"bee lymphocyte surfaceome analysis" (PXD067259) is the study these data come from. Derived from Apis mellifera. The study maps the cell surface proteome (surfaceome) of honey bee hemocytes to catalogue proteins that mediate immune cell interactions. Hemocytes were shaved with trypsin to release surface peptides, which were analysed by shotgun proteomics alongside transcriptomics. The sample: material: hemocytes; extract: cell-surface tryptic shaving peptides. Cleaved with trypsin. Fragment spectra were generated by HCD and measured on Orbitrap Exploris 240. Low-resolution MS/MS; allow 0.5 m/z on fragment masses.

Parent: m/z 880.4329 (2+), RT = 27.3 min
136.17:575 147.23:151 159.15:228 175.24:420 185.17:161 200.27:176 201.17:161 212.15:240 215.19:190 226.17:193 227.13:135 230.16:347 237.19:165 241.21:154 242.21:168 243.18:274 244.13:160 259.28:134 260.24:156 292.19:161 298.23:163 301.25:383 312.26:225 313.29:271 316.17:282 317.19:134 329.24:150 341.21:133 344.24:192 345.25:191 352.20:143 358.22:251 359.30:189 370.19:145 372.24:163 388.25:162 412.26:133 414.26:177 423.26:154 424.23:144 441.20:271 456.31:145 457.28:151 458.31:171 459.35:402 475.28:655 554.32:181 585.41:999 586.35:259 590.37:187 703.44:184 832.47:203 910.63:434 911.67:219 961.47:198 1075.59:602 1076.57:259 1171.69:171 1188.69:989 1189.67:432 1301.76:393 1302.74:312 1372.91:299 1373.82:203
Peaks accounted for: 175.24 -> y1 +R, 312.26 -> y2 +H, 475.28 -> y3 +Y, 590.37 -> y4 +D, 703.44 -> y5 +I, 832.47 -> y6 +E, 961.47 -> y7 +E, 1075.59 -> y8 +N, 1188.69 -> y9 +L, 1301.76 -> y10 +I, 1372.91 -> y11 +A, 159.15 -> b2 +AS, 260.24 -> b3 +T, 388.25 -> b4 +Q, 459.35 -> b5 +A, 457.28 -> y3-H2O, 458.31 -> y3-NH3, 1171.69 -> y9-NH3, 242.21 -> b3-H2O, 370.19 -> b4-H2O, 554.32 -> b6-H2O, 910.63 -> b9-H2O, 136.17 -> imm. Y, 911.67 -> b9-H2O+i, 1076.57 -> y8+i, 1189.67 -> y9+i, 1302.74 -> y10+i, 1373.82 -> y11+i
Likeliest peptide: ASTQAILNEEIDYHR
Match probability: 0.99
Precursor error: -1.4 ppm; Explained intensity: 53%; Protein: Zinc finger matrin-type protein CG9776 isoform X1 (100578159, A0A7M7H432); Residues whose order the peaks leave open: A1-S2